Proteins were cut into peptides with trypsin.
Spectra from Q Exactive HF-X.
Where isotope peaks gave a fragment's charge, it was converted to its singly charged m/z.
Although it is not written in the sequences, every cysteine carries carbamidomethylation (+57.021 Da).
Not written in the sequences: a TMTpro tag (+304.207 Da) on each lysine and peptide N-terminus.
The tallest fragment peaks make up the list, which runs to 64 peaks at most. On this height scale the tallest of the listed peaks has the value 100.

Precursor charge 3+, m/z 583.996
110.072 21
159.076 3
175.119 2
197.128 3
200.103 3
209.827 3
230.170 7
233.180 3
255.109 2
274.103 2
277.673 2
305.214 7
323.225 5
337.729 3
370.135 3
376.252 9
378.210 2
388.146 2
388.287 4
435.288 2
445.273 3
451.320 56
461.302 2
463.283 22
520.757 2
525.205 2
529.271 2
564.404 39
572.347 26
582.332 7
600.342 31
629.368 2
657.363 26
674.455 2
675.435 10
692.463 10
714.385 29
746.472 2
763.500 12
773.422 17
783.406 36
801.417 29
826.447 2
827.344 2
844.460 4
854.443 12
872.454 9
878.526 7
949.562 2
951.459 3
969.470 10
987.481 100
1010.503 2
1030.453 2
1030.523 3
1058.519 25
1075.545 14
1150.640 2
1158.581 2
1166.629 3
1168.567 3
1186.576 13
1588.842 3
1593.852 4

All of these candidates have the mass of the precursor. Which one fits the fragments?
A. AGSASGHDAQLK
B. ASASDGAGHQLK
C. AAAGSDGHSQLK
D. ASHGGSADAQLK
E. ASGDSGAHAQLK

D, sequence ASHGGSADAQLK. Looking at matched b and y ions, we get 10 for A, 7 for B, 6 for C, 17 for D and 9 for E.

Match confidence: confident, 99%
Matched peaks:
110.072 imm H
159.076 SA internal
200.103 AQ internal
274.103 SAD internal
305.214 intact tag
376.252 b1
435.288 a2
445.273 b2-H2O
451.320 y1
463.283 b2
520.757 b9-H2O(2+)
564.404 y2
572.347 a3
582.332 b3-H2O
600.342 b3
629.368 a4
657.363 b4
674.455 y3-H2O
675.435 y3-NH3
692.463 y3
714.385 b5
746.472 y4-NH3
763.500 y4
773.422 a6
783.406 b6-H2O
801.417 b6
844.460 a7
854.443 b7-H2O
872.454 b7
878.526 y5
949.562 y6
969.470 b8-H2O
987.481 b8
1030.523 a9
1058.519 b9
1150.640 y9
1158.581 a10
1168.567 b10-H2O
1186.576 b10